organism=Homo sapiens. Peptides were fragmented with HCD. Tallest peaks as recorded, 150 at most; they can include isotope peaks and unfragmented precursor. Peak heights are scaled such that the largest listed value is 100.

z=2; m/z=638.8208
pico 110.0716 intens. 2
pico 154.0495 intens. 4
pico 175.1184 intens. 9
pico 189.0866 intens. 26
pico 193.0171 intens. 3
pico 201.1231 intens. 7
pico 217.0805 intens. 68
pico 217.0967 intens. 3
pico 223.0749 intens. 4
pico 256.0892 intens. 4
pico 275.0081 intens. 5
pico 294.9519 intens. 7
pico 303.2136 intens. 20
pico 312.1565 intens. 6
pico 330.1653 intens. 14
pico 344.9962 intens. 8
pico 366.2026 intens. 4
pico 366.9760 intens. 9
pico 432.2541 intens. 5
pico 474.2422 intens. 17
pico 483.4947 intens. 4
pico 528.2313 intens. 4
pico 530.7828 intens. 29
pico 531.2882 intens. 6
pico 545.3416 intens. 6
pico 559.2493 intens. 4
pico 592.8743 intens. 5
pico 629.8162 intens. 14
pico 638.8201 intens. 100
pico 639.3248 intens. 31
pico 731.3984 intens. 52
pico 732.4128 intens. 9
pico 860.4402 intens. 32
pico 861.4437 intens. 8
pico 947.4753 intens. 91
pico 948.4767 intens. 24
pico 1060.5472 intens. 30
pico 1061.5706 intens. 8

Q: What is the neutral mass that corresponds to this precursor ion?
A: 1275.627 Da, where the mass equals 2 times (m/z − 1.00728).

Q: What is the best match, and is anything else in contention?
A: SELSEGELEKR, very strong

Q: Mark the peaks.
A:
* 175.1184 = y1
* 189.0866 = a2
* 201.1231 = LS internal
* 217.0805 = b2
* 303.2136 = y2
* 312.1565 = b3-H2O
* 330.1653 = b3
* 366.2026 = y6 2+
* 432.2541 = y3
* 474.2422 = y8 2+
* 528.2313 = b5-H2O
* 530.7828 = y9 2+
* 531.2882 = y9 2+ M+1
* 545.3416 = y4
* 629.8162 = parent-H2O 2+
* 638.8201 = parent 2+
* 639.3248 = parent 2+ M+1
* 731.3984 = y6
* 860.4402 = y7
* 861.4437 = y7 M+1
* 947.4753 = y8
* 948.4767 = y8 M+1
* 1060.5472 = y9

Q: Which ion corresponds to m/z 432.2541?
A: Ion y3 is the peak at m/z 432.2541: the last 3 residues (EKR), charge 1+.

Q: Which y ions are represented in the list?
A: y1, y2, y3, y4, y6, y7, y8 and y9.

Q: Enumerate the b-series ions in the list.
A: b2 and b3.